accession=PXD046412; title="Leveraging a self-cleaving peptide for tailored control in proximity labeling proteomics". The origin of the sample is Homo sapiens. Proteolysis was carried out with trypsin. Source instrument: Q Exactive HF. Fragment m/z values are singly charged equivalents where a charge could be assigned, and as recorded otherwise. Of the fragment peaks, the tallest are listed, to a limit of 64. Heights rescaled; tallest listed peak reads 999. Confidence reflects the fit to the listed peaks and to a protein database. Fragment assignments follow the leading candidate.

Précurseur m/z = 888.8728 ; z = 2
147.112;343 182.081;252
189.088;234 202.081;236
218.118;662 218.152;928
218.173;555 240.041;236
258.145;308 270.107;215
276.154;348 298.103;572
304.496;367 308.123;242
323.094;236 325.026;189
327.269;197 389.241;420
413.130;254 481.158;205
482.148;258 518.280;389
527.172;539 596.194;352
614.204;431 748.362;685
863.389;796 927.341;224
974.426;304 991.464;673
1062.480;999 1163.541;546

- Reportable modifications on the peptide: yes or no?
  Yes. Present: cyclisation to pyroglutamate on the N-terminus.

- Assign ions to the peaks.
  y1+ = 147.112 | int(ST) = 189.088 | int(NS) = 202.081 | y2-H2O+ = 258.145 | a3+ = 270.107 | y2+ = 276.154 | b3+ = 298.103 | y3+ = 389.241 | b4+ = 413.130 | y4+ = 518.280 | b5+ = 527.172 | b6-H2O+ = 596.194 | b6+ = 614.204 | y6+ = 748.362 | y7+ = 863.389 | y8-NH3+ = 974.426 | y8+ = 991.464 | y9+ = 1062.480 | y10+ = 1163.541

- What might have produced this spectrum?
  [Gln->pyro-Glu]-QGEDNSTAQDTEELEK
Match confidence: very strong